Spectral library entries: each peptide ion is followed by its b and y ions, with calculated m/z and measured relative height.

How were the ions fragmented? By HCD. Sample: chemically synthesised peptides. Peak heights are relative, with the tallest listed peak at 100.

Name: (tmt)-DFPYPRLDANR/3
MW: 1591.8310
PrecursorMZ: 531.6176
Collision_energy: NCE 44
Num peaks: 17
175.119 37 y1
289.162 2 y2
345.197 59 b1
360.199 46 y3
421.236 7 y7^2
475.226 9 y4
492.266 100 b2
502.767 1 y8^2
503.271 6 b6^2
551.294 7 y9^2
588.310 13 y5
589.318 12 b3
617.327 20 b8^2
624.828 25 y10^2
652.845 2 b9^2
709.867 3 b10^2
752.382 11 b4

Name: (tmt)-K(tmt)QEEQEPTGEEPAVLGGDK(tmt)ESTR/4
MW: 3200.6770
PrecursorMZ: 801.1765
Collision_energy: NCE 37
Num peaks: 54
175.119 10 y1
276.167 2 y2
294.218 4 b1^2
358.247 6 b2^2
363.199 11 y3
422.768 19 b3^2
425.253 41 y5^2
482.767 2 y6^2
487.290 32 b4^2
492.241 2 y4
511.277 3 y7^2
539.788 10 y8^2
551.319 46 b5^2
587.428 5 b1
596.330 14 y9^2
615.840 100 b6^2
645.864 7 y10^2
658.011 6 y17^3
664.367 13 b7^2
681.383 4 y11^2
714.890 15 b8^2
729.909 60 y12^2
743.401 12 b9^2
794.431 15 y13^2
807.922 28 b10^2
844.529 3 b3
849.499 10 y5
858.952 6 y14^2
872.444 41 b11^2
887.463 14 y15^2
920.970 4 b12^2
937.987 11 y16^2
947.169 1 b20^3
956.489 11 b13^2
964.526 2 y6
973.572 5 b4
986.513 37 y17^2
1006.023 3 b14^2
1009.862 5 b22^3
1021.548 3 y7
1051.034 3 y18^2
1062.565 2 b15^2
1078.569 15 y8
1101.630 5 b5
1115.063 1 y19^2
1177.100 2 b18^2
1179.585 1 y20^2
1191.653 11 y9
1230.673 11 b6
1290.721 3 y10
1361.759 2 y11
1458.811 7 y12
1587.854 1 y13
1743.880 1 b11

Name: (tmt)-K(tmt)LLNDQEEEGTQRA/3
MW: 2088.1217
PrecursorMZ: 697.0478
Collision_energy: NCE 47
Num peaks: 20
246.156 13 y2
294.218 74 b1^2
350.760 45 b2^2
374.215 9 y3
407.302 23 b3^2
464.323 23 b4^2
475.262 4 y4
521.837 100 b5^2
532.284 42 y5
585.866 21 b6^2
587.428 27 b1
650.387 18 b7^2
661.326 21 y6
700.512 8 b2
714.909 6 b8^2
790.369 12 y7
919.412 7 y8
1042.666 6 b5
1047.470 15 y9
1162.497 3 y10

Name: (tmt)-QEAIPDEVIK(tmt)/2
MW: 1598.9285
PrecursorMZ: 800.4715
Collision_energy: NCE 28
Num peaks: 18
358.229 26 b1
376.276 45 y1
465.279 1 y6^2
487.271 30 b2
489.360 17 y2
558.308 53 b3
588.428 10 y3
671.393 100 b4
717.471 26 y4
832.498 2 y5
883.472 14 b6
929.551 61 y6
1012.515 4 b7
1042.635 6 y7
1111.583 4 b8
1113.672 6 y8
1224.667 5 b9
1242.714 4 y9

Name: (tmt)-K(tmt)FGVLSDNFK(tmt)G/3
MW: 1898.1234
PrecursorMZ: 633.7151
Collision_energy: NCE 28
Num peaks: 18
294.218 8 b1^2
367.752 10 b2^2
396.263 14 b3^2
433.297 18 y2
445.797 58 b4^2
502.339 68 b5^2
545.855 27 b6^2
580.366 18 y3
587.428 5 b1
603.368 100 b7^2
660.390 28 b8^2
694.409 52 y4
733.924 12 b9^2
809.435 13 y5
890.586 7 b4
896.468 33 y6
1009.552 18 y7
1165.641 5 y9

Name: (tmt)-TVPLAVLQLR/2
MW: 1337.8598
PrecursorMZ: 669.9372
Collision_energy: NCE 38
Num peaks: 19
175.119 44 y1
288.203 7 y2
331.218 100 b1
416.262 4 y3
430.286 77 b2
455.298 3 y8^2
527.339 1 b3
529.346 5 y4
628.414 4 y5
640.423 14 b4
699.451 7 y6
711.460 34 b5
810.529 23 b6
812.535 5 y7
909.588 74 y8
923.613 10 b7
1008.656 16 y9
1051.671 5 b8
1164.755 4 b9

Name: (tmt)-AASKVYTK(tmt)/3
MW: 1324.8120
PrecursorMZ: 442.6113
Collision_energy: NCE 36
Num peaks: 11
294.189 4 b4^2
301.207 7 b1
343.724 10 b5^2
372.244 13 b2
376.276 56 y1
459.276 18 b3
477.323 100 y2
587.371 47 b4
640.387 81 y3
686.440 8 b5
739.455 11 y4

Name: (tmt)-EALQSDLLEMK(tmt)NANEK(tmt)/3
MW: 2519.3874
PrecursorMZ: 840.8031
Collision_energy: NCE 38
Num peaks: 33
359.213 94 b1
376.276 82 y1
430.250 93 b2
505.318 26 y2
543.334 74 b3
581.353 21 y6^2
619.361 29 y3
646.873 47 y7^2
671.393 50 b4
690.398 35 y4
711.395 18 y8^2
758.425 19 b5
767.937 15 y9^2
804.441 49 y5
824.479 35 y10^2
858.984 12 b11^2
873.452 100 b6
881.992 10 y11^2
916.005 12 b12^2
925.508 18 y12^2
951.524 6 b13^2
986.536 28 b7
989.538 14 y13^2
1008.545 8 b14^2
1046.080 10 y14^2
1073.067 11 b15^2
1081.598 14 y15^2
1099.620 19 b8
1161.699 7 y6
1228.662 17 b9
1292.740 8 y7
1359.703 6 b10
1421.782 6 y8

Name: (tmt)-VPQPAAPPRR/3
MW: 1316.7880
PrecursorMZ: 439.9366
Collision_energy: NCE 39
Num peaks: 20
175.119 41 y1
214.640 2 y3^2
263.166 33 y4^2
298.685 9 y5^2
329.239 96 b1
331.220 1 y2
382.730 31 y7^2
426.291 6 b2
428.273 12 y3
446.759 1 y8^2
495.286 27 y9^2
525.326 38 y4
554.350 100 b3
572.345 3 b9^2
596.363 16 y5
667.400 7 y6
722.440 7 b5
764.453 17 y7
793.477 4 b6
989.564 1 y9

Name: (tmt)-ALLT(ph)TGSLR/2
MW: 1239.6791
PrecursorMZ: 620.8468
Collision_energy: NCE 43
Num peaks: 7
175.119 99 y1
288.203 9 y2
301.207 100 b1
375.235 3 y3
414.291 48 b2
432.257 8 y4
533.304 14 y5

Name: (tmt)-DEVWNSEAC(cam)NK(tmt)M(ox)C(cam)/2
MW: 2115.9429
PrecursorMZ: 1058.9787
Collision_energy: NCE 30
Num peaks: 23
326.084 3 y2
345.197 55 b1
474.240 100 b2
573.308 99 b3
683.342 8 y3
759.387 38 b4
797.385 8 y4
873.430 32 b5
896.440 62 b11^2
957.415 10 y5
960.462 18 b6
969.958 23 b12^2
1028.453 17 y6
1089.505 27 b7
1157.495 7 y7
1160.542 13 b8
1244.527 10 y8
1320.573 7 b9
1358.570 11 y9
1434.616 6 b10
1544.649 10 y10
1643.718 2 y11
1772.760 2 y12

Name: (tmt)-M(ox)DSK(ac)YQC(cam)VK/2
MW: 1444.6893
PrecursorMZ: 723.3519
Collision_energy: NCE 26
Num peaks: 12
147.113 72 y1
246.181 40 y2
406.212 89 y3
456.720 45 b5^2
492.233 42 b2
520.750 34 b6^2
600.765 52 b7^2
749.370 100 b4
912.433 92 b5
954.471 56 y7
1040.492 60 b6
1299.591 40 b8

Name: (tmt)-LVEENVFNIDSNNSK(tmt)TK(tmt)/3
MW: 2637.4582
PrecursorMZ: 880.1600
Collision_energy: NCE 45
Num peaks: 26
343.254 86 b1
376.276 25 y1
417.794 1 y3^2
442.323 52 b2
461.310 3 y4^2
477.323 22 y2
518.332 2 y5^2
571.365 52 b3
575.353 1 y6^2
618.869 6 y7^2
700.408 58 b4
814.451 100 b5
834.581 7 y3
863.480 2 y11^2
913.519 30 b6
921.613 6 y4
1035.656 5 y5
1060.588 9 b7
1149.699 2 y6
1174.631 7 b8
1236.731 5 y7
1287.715 1 b9
1351.758 4 y8
1402.742 2 b10
1464.842 1 y9
1578.885 1 y10